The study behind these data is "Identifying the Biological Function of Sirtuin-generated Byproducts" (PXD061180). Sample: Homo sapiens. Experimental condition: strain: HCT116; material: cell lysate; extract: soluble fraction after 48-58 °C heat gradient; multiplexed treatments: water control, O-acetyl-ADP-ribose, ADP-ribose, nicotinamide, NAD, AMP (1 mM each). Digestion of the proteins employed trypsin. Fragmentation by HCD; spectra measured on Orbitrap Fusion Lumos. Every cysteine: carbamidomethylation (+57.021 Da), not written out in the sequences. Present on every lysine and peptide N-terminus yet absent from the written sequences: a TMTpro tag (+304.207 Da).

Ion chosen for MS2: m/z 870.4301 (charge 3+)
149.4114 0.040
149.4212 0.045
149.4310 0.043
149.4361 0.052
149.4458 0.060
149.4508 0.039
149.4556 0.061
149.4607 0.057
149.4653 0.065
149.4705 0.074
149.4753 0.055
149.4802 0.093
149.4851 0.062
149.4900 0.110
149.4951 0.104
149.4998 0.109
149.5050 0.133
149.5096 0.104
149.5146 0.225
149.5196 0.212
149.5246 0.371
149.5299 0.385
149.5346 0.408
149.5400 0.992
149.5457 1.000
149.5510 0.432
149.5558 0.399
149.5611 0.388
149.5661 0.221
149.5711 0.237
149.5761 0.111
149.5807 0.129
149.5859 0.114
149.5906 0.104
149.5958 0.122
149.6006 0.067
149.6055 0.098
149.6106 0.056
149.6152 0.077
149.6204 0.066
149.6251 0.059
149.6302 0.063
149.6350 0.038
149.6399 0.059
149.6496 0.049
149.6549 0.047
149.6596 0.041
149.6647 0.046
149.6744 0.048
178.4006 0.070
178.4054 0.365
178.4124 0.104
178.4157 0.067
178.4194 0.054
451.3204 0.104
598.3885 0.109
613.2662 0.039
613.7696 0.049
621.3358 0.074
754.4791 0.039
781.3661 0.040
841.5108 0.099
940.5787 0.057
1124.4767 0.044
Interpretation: CGVCGGDNTGCQVVSGVFK
ID confidence: strong
Alternative assignments: n/a
PTMs: only the fixed ones
Precursor error: -0.3 ppm
Backbone bonds with an ion: 8 of 18
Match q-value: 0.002
From protein: Thrombospondin type-1 domain-containing protein 4 (THSD4, Q6ZMP0)
Position in protein: 401-419
Organism: Homo sapiens
Order taken from the database: C1-V3, G5-N8, T9-V13, G16-V17
Ions assigned: 598.3885 is y2 | 451.3204 is y1 | 841.5108 is y5 | 621.3358 is b3 | 940.5787 is y6 | 1124.4767 is b8 | 781.3661 is b4 | 754.4791 is y4